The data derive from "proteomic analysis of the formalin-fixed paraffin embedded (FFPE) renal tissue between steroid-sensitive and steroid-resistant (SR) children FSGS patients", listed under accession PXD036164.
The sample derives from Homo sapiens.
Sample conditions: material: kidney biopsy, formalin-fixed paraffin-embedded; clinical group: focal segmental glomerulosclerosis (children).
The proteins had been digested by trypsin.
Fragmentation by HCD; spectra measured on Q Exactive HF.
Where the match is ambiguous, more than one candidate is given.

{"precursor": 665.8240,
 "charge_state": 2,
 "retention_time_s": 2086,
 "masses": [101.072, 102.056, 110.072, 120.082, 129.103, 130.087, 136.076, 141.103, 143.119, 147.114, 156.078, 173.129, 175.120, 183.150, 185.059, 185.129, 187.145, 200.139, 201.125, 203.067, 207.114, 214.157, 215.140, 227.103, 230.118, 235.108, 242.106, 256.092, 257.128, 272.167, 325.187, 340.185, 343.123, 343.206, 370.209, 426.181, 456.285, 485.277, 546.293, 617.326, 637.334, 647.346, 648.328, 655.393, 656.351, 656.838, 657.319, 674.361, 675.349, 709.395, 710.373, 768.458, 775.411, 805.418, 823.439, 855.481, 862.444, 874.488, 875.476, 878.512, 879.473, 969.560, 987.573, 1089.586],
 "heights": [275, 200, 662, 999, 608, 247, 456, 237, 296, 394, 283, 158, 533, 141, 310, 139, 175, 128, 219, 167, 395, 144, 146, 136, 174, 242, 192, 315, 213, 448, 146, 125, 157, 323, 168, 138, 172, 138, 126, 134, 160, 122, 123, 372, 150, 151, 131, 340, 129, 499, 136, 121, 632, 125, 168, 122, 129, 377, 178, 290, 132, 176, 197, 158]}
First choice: DSASFNPELLTH [99%]
PTMs: none | Chemical formula: C58H87N15O21 | Precursor mass error: +10.0 ppm | Share of listed intensity explained: 28% | Bonds covered: 6 of 11 | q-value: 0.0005 | Protein match: Peroxisomal acyl-coenzyme A oxidase 1 (ACOX1, Q15067) | Organism: Homo sapiens | Neutral mass: 1329.633 Da | Peptide ends: one end was not made by the enzyme | Residues the ladder does not order: D1-S2, A3-F5, P7-L9
Annotation: [(120.08, "F immonium"), (110.07, "H immonium"), (709.40, "y6"), (256.09, "b3-H2O"), (185.06, "b2-H2O"), (156.08, "y1"), (257.13, "y2"), (102.06, "E immonium"), (370.21, "y3"), (823.44, "y7"), (203.07, "b2"), (343.12, "b4-H2O"), (657.32, "prec-NH3(2+)"), (805.42, "y7-H2O")]